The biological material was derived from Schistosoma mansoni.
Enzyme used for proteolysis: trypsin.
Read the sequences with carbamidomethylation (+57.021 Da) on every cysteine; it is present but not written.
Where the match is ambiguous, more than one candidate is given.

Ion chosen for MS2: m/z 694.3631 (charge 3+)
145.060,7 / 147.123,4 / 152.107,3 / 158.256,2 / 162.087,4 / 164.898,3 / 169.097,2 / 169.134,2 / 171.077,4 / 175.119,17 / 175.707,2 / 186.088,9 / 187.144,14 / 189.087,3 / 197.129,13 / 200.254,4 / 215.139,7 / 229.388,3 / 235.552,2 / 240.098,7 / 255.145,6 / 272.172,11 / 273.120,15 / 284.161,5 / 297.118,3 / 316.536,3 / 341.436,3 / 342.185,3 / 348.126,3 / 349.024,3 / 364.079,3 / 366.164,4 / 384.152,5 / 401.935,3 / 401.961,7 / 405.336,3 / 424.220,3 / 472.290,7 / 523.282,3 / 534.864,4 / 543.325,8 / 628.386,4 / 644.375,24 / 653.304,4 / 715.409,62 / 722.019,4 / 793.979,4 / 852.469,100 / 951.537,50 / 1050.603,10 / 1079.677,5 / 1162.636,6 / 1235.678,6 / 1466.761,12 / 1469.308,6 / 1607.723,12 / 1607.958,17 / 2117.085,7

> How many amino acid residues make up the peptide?
Peptide length = 21 residues.

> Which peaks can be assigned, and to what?
852.469 y8; 715.409 y7; 951.537 y9; 644.375 y6; 175.119 y1; 273.120 internal SGQ; 187.144 a2; 197.129 b2-H2O; 1466.761 y15; 272.172 y2; 1050.603 y10; 186.088 internal GQ; 543.325 y5; 215.139 b2; 145.060 internal SG; 472.290 y4; 255.145 y2-NH3; 1235.678 y12; 284.161 b3-H2O; 171.077 internal TS-H2O; 189.087 internal TS

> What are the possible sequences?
{"ITSGQQSGSGQVVHATASLPR": 0.99}

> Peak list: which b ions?
b2.